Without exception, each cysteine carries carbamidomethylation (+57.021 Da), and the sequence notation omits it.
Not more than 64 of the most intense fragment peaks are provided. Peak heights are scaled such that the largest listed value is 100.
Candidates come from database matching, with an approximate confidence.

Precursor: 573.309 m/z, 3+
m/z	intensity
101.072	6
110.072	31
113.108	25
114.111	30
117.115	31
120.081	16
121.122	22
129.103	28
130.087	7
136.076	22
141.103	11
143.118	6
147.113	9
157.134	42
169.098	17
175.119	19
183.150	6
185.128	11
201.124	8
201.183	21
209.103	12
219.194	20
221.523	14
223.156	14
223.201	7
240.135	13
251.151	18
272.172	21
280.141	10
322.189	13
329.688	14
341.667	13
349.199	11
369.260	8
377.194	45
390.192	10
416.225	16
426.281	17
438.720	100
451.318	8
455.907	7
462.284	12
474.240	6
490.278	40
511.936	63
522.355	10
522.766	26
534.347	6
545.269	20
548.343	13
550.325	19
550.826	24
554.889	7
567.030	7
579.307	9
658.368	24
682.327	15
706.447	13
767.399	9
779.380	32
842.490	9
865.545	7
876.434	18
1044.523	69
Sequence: ALPAAHIPAPPHEGSPR, 99%
Chemical formula: C77H120N24O21
Share of listed intensity explained: 54%
Measured neutral mass: 1716.905 Da
Labelled peaks: 175.12 y1, 272.17 y2, 416.23 y4, 545.27 y5, 682.33 y6, 341.67 y6++, 779.38 y7, 390.19 y7++, 876.43 y8, 438.72 y8++, 474.24 y9++, 1044.52 y10, 522.77 y10++, 579.31 y11++, 767.40 y15++, 511.94 y15+++, 185.13 b2, 842.49 b9, 157.13 a2, 240.14 PAA internal, 280.14 AAH internal, 322.19 AHI internal, 377.19 PAAH internal, 490.28 PAAHI internal, 110.07 Imm-H

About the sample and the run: The sample was obtained from Homo sapiens. Recorded for this sample: material: kidney tissue; method: LC-MS/MS, Q Exactive HF. Cleavage enzyme: trypsin. Spectra were acquired by HCD fragmentation.